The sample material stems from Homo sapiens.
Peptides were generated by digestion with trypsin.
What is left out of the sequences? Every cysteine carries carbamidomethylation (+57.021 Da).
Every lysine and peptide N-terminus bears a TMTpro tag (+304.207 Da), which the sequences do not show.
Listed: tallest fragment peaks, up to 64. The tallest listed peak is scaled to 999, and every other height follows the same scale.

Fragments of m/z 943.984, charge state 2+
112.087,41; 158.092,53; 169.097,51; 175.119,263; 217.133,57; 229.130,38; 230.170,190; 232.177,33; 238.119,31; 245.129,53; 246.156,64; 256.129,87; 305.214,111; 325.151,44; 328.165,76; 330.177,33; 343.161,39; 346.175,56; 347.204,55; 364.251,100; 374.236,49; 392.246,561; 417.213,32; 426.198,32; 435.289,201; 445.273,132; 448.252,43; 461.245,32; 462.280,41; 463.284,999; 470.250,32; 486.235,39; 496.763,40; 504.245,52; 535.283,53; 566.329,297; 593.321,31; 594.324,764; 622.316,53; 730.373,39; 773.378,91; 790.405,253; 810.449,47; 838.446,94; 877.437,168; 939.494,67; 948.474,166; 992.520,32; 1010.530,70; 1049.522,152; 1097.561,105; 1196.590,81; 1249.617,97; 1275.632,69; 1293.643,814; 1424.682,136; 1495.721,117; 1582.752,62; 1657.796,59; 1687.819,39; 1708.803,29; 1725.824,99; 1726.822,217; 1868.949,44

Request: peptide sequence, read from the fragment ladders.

Precursor m/z = 943.984, charge = 2+, neutral mass = 1885.953 Da.

y series from the C-terminal end, starting value H2O + H+ (19.018):
y1 175.119: +156.101 = R
y2 246.156: +71.037 = A
y3 347.204: +101.048 = T
y4 448.252: +101.048 = T
y5 535.283: +87.031 = S
y6 622.316: +87.033 = S
y8 790.405: +168.089 = a mass that would fit A + P
y9 877.437: +87.032 = S
y10 948.474: +71.037 = A
y11 1049.522: +101.048 = T
y12 1196.590: +147.068 = F
y13 1293.643: +97.053 = P
y14 1424.682: +131.039 = M
y15 1495.721: +71.039 = A
Gap from the last y ion to MH+: 391.24 = S with the terminal +304.21

b series, read from the N-terminus, starting from a proton (1.007):
b1 392.246: +391.239 = S with the terminal +304.21
b2 463.284: +71.038 = A
b3 594.324: +131.040 = M
b5 838.446: +244.122 = a mass that would fit F + P, or L/I + M
b6 939.494: +101.048 = T
b7 1010.530: +71.036 = A
b8 1097.561: +87.031 = S

What the steps support is SAMPFTAS<168.089>SSTTAR; they leave the rest open.

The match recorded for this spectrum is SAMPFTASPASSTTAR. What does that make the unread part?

- PA: calculated 168.090, observed 168.089
The whole peptide comes to 1885.953 Da, against 1885.953 measured.

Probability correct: 0.99
Explained peaks:
immonium R-NH3	112.09
y1-NH3+	158.09
int(PA)	169.10
y1+	175.12
int(PF-CO)	217.13
y2-NH3+	229.13
int(ASP-H2O)	238.12
int(PF)	245.13
y2+	246.16
int(ASP)	256.13
tag ion	305.21
int(PFT-H2O)	328.17
y3-NH3+	330.18
int(SPAS)	343.16
int(PFT)	346.18
y3+	347.20
a1+	364.25
b1+	392.25
int(PFTA)	417.21
a2+	435.29
b2-H2O+	445.27
y4+	448.25
b2+	463.28
int(PFTAS)	504.25
y5+	535.28
a3+	566.33
b3+	594.32
y6+	622.32
y8-NH3+	773.38
y8+	790.41
a5+	810.45
b5+	838.45
y9+	877.44
b6+	939.49
y10+	948.47
b7-H2O+	992.52
b7+	1010.53
y11+	1049.52
b8+	1097.56
y12+	1196.59
y13-H2O+	1275.63
y13+	1293.64
y14+	1424.68
y15+	1495.72